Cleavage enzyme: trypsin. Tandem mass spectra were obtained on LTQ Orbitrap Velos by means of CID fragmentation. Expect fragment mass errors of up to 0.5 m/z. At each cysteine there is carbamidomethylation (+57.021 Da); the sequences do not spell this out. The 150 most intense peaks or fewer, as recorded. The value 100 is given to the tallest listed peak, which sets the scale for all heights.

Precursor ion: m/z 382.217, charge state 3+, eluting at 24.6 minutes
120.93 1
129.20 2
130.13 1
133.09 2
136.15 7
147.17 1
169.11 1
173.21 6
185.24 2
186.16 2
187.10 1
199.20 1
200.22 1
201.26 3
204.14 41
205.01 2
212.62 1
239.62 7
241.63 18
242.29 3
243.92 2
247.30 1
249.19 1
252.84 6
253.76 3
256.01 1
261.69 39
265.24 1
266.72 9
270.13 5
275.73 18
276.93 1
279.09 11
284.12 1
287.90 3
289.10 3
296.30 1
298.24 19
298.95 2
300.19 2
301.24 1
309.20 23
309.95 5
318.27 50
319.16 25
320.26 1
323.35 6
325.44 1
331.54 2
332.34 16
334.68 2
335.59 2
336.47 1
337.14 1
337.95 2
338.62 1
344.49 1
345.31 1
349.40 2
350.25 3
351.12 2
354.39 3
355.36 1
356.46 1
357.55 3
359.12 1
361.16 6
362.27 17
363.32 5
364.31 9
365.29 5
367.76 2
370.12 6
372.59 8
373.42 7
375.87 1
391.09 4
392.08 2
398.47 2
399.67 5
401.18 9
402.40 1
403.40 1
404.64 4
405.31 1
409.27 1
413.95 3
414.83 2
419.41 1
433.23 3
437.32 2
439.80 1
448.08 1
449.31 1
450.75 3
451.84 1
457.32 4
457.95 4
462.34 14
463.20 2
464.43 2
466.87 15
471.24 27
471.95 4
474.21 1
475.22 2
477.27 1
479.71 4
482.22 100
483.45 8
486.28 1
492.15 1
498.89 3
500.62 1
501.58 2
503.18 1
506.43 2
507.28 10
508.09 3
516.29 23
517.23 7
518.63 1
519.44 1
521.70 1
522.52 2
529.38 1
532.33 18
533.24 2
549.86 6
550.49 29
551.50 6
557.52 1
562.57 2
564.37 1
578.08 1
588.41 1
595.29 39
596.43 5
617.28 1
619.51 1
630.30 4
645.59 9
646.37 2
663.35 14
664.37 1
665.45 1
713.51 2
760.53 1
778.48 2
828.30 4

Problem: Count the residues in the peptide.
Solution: Length: 10 residues.

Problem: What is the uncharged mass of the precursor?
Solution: Using (m/z − 1.00728) × 3, the mass is 1143.629 Da.

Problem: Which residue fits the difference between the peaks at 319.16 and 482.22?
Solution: The difference is 163.06, which corresponds to tyrosine (Y), residue mass 163.06.

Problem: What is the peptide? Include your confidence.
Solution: LVHTVIYDGK
Confidence: 99%

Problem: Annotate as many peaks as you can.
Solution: y(2) +GK (204.14); y(3) +D (319.16); y(4) +Y (482.22); y(4)^2+ (241.63); y(5) +I (595.29); y(5)^2+ (298.24); y(8)^2+ +HTV (466.87); y(9)^2+ +V (516.29); b(3) +LVH (350.25); b(5)^2+ +TV (275.73); b(6) +I (663.35); b(6)^2+ (332.34); b(8)^2+ +YD (471.24); y(2)-18 (186.16); y(9)-18^2+ (507.28); b(4)-18 (433.23); b(5)-18 (532.33); b(5)-18^2+ (266.72); b(8)-18^2+ (462.34); Y immonium (136.15); b(5)-18 isotope (533.24); y(5) isotope (596.43); b(6) isotope (664.37)

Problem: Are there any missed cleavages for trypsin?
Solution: Missed sites: 0.

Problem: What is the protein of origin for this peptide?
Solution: Major facilitator superfamily (MFS) profile domain-containing protein (BN1708_012037, A0A0G4L5Q2), residues 718 to 727; it is shared, with other genes numbering 1.

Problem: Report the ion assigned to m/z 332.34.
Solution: m/z 332.34: b(6)^2+, the first 6 residues (LVHTVI), charge 2+.

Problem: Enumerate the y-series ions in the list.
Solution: y2, y3, y4, y5, y8 and y9.